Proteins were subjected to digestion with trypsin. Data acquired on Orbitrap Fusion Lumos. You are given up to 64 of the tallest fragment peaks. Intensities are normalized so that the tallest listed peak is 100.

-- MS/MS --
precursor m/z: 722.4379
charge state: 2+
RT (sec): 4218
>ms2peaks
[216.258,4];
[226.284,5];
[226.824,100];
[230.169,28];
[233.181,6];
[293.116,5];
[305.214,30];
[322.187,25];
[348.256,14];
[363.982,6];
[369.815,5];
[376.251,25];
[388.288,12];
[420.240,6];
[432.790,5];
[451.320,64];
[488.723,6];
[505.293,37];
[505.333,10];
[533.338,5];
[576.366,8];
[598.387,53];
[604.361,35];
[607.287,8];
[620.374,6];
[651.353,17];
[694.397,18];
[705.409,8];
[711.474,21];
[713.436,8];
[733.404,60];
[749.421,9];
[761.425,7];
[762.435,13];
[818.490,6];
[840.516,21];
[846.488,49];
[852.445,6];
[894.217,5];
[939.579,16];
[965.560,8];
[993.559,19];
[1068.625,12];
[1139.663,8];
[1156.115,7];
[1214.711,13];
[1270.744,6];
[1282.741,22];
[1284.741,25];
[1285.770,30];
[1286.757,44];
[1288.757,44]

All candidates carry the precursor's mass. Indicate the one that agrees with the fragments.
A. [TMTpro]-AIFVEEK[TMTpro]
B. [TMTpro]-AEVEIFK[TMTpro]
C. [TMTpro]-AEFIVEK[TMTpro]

Option B. Totals of matched b and y ions: 4 for A, 12 for B and 6 for C.

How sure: very high, 99%
Peaks accounted for:
m/z 305.214: whole tag
m/z 348.256: a1
m/z 376.251: b1
m/z 451.320: y1
m/z 505.293: b2
m/z 576.366: a3
m/z 598.387: y2
m/z 604.361: b3
m/z 705.409: a4
m/z 711.474: y3
m/z 713.436: prec-H2O²⁺
m/z 733.404: b4
m/z 818.490: a5
m/z 840.516: y4
m/z 846.488: b5
m/z 939.579: y5
m/z 965.560: a6
m/z 993.559: b6
m/z 1068.625: y6